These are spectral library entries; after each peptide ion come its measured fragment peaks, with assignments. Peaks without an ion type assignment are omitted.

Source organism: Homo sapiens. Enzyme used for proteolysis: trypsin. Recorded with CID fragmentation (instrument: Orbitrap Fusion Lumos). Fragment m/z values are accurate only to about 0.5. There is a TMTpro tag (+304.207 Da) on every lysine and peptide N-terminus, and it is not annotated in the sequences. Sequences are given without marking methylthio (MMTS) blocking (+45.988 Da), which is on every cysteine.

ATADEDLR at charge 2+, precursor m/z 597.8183
288.18 [536] y2+
403.34 [35] y3+
531.29 [186] b3-NH3+
532.21 [116] y4+
588.89 [999] precursor-H2O++
647.43 [42] y5+
663.34 [124] b4+
664.28 [39] b4+ isotope
907.42 [619] b6+
908.36 [102] b6+ isotope
1020.49 [55] b7+
Confidence: almost certain, 98%